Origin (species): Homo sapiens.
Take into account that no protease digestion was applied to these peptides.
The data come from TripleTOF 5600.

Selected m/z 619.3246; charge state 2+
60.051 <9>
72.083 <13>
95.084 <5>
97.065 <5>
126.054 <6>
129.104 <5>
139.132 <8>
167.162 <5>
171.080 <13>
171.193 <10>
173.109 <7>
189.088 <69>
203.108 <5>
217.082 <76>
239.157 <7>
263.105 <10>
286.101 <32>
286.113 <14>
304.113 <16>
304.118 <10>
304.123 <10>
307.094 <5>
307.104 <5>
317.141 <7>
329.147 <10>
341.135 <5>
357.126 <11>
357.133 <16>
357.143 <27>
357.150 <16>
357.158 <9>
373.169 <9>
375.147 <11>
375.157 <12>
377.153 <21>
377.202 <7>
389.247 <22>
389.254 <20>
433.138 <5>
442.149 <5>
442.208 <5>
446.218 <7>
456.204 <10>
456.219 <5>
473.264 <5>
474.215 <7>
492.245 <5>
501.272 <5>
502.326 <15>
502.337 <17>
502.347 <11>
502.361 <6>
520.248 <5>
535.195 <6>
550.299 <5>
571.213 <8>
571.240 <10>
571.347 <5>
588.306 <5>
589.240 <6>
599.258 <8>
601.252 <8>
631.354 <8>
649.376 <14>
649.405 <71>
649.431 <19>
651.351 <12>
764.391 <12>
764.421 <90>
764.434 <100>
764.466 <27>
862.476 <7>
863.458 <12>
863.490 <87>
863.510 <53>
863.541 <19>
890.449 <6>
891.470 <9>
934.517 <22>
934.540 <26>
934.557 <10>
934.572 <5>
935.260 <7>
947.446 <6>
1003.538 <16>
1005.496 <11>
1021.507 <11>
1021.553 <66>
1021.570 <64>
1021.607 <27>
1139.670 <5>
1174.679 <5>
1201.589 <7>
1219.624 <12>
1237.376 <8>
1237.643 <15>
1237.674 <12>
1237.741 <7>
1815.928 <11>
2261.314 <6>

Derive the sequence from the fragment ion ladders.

Precursor neutral mass is 1236.635 Da (m/z 619.3246, charge state 2+).

y series | from C-terminus | start H2O + H+ (19.018):
y? 389.254: +370.236 = residues left unassigned
y? 502.337: +113.083 = L/I
y? 649.405: +147.068 = F
y? 764.434: +115.029 = D
y? 863.490: +99.056 = V
y? 934.540: +71.050 = A
y? 1021.570: +87.030 = S
The last y ion falls 216.07 short of MH+, which corresponds to possibly D + T, or E + S

Reading from the N-terminal end, the b series starts at a proton (1.007):
b2 217.082: +216.075 = possibly C + L/I, or D + T, or E + S
b3 304.113: +87.031 = S
b4 375.147: +71.034 = A
b5 474.215: +99.068 = V
b6 589.240: +115.025 = D
b? 1005.496: +416.256 = residues left unassigned
From the last b ion to the whole peptide (MH+ - H2O): 214.14 = possibly L/I + T

Joining the ladders at b 1005.496 and y 389.254: 156.10 = R

These singly charged ions give only part of the sequence: [gap 216.075]SAVDFLR[gap 214.14]. L stands for leucine or isoleucine, which have the same mass.

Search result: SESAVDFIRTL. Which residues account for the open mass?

SE accounts for the 216.075 gap (calc. 216.075).
TL accounts for the 214.14 gap (calc. 214.132).
Total: 1236.635 Da calculated, 1236.635 Da from the precursor.

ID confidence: very high, 99%
Fragment matches:
  764.43 y6
  863.49 y7
  217.08 b2
  649.41 y5
  189.09 a2
  1021.57 y9
  286.10 b3-H2O
  357.14 b4-H2O
  934.54 y8
  389.25 y3
  502.34 y4
  1003.54 y9-H2O
  304.11 b3
  1237.64 precursor
  72.08 immonium V
  1005.50 b9
  375.15 b4
  263.11 DF internal
  571.24 b6-H2O
  456.20 b5-H2O
  373.17 SAVD internal
  474.22 b5
  589.24 b6